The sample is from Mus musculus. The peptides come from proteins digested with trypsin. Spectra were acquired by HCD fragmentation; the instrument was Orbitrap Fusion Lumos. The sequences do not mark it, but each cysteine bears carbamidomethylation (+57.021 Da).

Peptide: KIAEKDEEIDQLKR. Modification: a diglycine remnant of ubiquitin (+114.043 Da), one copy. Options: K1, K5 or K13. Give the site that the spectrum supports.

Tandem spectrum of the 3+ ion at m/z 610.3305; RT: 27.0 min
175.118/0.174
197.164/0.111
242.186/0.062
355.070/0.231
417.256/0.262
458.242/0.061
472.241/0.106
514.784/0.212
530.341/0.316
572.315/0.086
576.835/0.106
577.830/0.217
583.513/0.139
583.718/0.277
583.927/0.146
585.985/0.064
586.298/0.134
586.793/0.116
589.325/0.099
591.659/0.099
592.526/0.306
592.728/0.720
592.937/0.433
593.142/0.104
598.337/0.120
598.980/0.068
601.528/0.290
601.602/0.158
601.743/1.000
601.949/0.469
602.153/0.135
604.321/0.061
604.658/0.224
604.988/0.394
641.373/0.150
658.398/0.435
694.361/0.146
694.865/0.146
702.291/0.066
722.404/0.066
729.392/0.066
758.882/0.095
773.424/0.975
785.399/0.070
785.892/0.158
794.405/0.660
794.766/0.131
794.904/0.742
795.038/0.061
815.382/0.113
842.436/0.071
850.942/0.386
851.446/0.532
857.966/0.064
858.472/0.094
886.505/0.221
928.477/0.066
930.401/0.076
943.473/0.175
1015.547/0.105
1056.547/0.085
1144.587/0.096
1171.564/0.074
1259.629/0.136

KIAEKDEEIDQLK[+114.0429]R, with K13 as the site. Supporting ion data: y3 at 530.341, y4 at 658.398 and y5 at 773.424. Fit: K13, not K5. The signal assigned to y4 at 658.398, y5 at 773.424 and y12++ at 794.405 is compatible with K13 and not with K1.

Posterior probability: 0.99
Assigned peaks:
y1: 175.12
b2: 242.19
y2: 417.26
b8++: 472.24
y3: 530.34
b10++: 586.30
precursor-H2O+++: 604.32
precursor-NH3+++: 604.66
precursor-NH3+++ 13C: 604.99
y4-NH3: 641.37
y4: 658.40
y10++: 694.36
y10++ 13C: 694.87
y11++: 758.88
y5: 773.42
y12-H2O++: 785.40
y12-NH3++: 785.89
y12++: 794.41
y12++ 13C: 794.90
y13-NH3++: 842.44
y13++: 850.94
y13++ 13C: 851.45
y6: 886.51
b8: 943.47
y7: 1015.55
b9: 1056.55
y8: 1144.59
b10: 1171.56
y9: 1259.63